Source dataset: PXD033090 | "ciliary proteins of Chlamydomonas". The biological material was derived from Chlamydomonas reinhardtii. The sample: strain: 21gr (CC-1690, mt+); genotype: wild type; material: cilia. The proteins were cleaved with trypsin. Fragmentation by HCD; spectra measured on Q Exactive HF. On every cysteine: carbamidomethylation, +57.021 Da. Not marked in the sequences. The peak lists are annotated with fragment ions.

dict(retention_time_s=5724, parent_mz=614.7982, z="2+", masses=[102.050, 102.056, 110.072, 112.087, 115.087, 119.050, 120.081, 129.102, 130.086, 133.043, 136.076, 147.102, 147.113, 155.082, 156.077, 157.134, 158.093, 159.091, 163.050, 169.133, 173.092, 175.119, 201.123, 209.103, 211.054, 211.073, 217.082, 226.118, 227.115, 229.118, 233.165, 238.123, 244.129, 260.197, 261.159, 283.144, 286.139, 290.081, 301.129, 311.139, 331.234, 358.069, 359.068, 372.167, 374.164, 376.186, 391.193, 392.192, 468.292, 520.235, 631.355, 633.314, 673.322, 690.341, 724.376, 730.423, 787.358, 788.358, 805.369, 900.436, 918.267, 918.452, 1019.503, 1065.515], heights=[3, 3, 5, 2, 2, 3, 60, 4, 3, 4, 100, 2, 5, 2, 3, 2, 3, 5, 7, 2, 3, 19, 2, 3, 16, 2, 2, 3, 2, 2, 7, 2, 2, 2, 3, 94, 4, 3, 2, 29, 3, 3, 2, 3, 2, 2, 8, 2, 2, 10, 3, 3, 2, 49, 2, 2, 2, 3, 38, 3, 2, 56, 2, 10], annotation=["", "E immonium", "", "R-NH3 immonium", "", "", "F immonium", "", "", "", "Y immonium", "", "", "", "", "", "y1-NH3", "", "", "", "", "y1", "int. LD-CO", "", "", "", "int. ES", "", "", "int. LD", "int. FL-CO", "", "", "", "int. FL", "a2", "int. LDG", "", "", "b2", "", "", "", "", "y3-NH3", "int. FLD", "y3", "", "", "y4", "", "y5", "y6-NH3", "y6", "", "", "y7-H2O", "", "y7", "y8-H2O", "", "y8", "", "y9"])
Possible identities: {"YFLDGLESER": "confident"}
PTMs: none; Formula: C55H81N13O19; Theoretical neutral mass: 1227.5772 Da; Precursor error: +3.8 ppm; Intensity explained: 81%; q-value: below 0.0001; Neutral mass: 1227.582 Da; Residues whose order the peaks leave open: S8-E9